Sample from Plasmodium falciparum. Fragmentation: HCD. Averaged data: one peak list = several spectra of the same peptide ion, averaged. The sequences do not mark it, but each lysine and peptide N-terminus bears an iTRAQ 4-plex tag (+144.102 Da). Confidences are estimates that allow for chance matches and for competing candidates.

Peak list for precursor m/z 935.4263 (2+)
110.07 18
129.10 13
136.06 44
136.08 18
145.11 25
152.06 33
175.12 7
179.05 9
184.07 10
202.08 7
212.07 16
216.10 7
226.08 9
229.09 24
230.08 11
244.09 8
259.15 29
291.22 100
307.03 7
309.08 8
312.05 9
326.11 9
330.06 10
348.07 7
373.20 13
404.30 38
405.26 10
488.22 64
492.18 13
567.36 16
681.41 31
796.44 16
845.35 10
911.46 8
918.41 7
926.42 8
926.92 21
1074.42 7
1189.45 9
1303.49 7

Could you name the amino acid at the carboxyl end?
Lysine, written K.

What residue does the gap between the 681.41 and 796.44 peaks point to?
Observed difference: 115.03. Matching residue: aspartate (D). Residue mass: 115.03.

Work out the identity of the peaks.
  291.22 y1
  488.22 b3
  404.30 y2
  681.41 y4
  259.15 b1
  145.11 tag ion
  229.09 int. NN
  926.92 prec-NH3++
  136.08 immonium Y
  796.44 y5
  567.36 y3
  373.20 b2
  230.08 int. ND
  845.35 b6
  226.08 int. EN-H2O
  1189.45 b9
  926.42 prec-H2O++
  244.09 int. EN
  911.46 y6
  202.08 int. ND-CO
  1074.42 b8
  1303.49 b10
  216.10 int. EN-CO

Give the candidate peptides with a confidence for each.
1) NNDENNNDDNYIK (confidence 0.99)

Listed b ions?
b1, b2, b3, b6, b8, b9 and b10.

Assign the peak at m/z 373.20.
m/z 373.20 is labelled b2, which refers to the first 2 residues (NN), charge 1+.

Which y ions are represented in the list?
y1, y2, y3, y4, y5 and y6.